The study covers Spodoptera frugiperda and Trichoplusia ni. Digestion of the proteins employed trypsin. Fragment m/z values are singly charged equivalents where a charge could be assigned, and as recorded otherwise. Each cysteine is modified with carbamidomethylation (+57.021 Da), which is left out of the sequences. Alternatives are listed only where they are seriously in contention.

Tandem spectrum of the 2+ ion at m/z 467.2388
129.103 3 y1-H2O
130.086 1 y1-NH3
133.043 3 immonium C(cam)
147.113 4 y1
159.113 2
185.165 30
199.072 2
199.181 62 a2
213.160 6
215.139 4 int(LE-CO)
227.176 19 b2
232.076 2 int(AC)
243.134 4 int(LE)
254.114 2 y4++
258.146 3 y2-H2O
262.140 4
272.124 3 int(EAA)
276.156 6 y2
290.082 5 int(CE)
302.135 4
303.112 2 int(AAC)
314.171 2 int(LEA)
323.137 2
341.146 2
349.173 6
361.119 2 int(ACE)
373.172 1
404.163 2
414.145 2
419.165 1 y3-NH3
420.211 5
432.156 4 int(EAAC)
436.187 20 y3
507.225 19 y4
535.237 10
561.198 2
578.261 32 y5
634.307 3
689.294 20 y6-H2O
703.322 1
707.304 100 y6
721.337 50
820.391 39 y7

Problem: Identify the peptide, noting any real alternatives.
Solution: LLEAACEK
Posterior probability: 99%

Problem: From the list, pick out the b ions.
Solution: b2.

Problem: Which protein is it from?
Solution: Asparagine synthetase [glutamine-hydrolyzing] (SFRICE_007934, A0A2H1V6T3, Spodoptera frugiperda), residues 241 to 248; it is shared, with other genes numbering 2.